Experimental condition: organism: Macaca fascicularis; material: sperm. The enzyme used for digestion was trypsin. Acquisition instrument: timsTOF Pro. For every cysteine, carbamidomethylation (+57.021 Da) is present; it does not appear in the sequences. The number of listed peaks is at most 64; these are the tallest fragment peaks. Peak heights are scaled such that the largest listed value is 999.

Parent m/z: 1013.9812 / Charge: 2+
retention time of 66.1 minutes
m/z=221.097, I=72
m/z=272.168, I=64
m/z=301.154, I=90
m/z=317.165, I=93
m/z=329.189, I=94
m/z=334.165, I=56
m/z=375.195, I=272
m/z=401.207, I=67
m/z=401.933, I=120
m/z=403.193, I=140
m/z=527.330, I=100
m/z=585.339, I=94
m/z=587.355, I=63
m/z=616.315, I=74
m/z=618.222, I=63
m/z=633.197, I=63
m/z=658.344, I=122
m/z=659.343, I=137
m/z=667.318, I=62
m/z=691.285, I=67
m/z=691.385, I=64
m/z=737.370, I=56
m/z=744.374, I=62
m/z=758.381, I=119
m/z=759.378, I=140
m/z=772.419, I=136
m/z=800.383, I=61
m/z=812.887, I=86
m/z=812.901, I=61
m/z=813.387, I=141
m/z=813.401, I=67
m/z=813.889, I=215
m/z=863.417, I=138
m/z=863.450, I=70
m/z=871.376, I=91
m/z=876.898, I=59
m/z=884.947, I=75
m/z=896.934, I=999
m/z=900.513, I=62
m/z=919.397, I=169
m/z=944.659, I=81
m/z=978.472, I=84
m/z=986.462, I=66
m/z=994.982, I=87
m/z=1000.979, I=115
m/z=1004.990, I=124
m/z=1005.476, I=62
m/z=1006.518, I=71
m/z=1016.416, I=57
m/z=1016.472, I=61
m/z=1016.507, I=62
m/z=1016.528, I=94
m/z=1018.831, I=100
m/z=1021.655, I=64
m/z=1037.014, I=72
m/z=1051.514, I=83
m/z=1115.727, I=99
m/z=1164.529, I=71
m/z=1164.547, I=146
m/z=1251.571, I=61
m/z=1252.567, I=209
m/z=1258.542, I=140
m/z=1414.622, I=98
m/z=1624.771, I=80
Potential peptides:
1. SFPAPLYSDDYLSLEGPR (0.99)
PTMs: none
Elemental formula: C93H135N21O30
Calculated monoisotopic mass: 2025.9684 Da
Mass error: -10.1 ppm
Explained intensity: 35%
Order not fixed by the main ion series: S1-F2, P3-A4, P5-L6, D9-L12, S13-E15, P17-R18
Interpreted peaks:
272.168: y2+
329.189: y3+
403.193: b4+
658.344: y6+
691.285: int. PLYSDD
758.381: b7-H2O+
812.901: y14++
813.401: y14++ M+1
863.417: b8+
896.934: y16++
1004.990: prec-H2O++
1005.476: prec-NH3++
1164.547: y10+
1251.571: y11+
1414.622: y12+
1624.771: y14+